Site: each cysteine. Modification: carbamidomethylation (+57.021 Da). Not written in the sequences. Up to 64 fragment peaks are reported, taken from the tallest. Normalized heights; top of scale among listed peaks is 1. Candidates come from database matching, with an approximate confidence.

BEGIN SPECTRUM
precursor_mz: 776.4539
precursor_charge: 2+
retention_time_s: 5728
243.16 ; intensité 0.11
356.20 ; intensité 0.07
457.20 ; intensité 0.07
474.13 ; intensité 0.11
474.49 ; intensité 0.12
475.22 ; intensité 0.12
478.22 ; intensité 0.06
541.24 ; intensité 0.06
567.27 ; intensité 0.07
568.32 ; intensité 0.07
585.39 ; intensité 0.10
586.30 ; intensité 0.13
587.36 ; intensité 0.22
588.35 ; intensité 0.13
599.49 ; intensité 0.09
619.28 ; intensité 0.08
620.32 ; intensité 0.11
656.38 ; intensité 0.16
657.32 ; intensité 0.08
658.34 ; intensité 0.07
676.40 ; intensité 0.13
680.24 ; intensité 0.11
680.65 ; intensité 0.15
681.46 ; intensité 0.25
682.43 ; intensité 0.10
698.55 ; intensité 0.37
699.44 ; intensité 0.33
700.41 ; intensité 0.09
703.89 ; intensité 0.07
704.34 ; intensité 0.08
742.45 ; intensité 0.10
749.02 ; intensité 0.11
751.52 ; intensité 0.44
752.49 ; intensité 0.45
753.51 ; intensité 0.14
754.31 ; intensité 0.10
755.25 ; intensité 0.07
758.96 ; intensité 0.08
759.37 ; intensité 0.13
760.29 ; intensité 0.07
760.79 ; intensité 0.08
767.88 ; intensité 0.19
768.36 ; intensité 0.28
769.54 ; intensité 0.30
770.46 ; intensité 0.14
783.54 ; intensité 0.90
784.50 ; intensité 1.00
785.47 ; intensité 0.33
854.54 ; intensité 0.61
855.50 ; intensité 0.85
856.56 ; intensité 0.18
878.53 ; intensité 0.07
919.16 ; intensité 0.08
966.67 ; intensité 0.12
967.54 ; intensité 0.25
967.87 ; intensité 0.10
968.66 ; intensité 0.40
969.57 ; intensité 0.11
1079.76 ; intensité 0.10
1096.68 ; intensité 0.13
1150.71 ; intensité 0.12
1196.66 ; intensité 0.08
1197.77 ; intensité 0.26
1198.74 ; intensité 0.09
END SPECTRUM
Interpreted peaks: 243.16 -> b_2 | 356.20 -> b_3 | 567.27 -> b_5-H2O | 585.39 -> b_5 | 587.36 -> y_5 | 681.46 -> b_6-NH3 | 682.43 -> b_6-NH3 iso1 | 698.55 -> b_6 | 751.52 -> b_7-H2O | 752.49 -> b_7-NH3 | 753.51 -> b_7-NH3 iso1 | 769.54 -> b_7 | 770.46 -> b_7 iso1 | 783.54 -> y_7 | 854.54 -> y_8 | 967.54 -> y_9 | 1196.66 -> y_11
ID: ELITQLAPVLAQQK (99%)
Bond coverage: 6 of 13
Organism: Prymnesium parvum
Observed mass: 1550.893 Da

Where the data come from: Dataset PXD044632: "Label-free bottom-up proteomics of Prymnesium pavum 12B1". Origin (species): Prymnesium parvum. Recorded for this sample: strain: 12B1; material: lyophilized cell pellet; extract: tryptic peptides (urea/SDS lysate). Digested with trypsin. Precursors were fragmented using CID; instrument: Orbitrap Fusion. Fragment masses are of low resolution, good to about 0.5 m/z.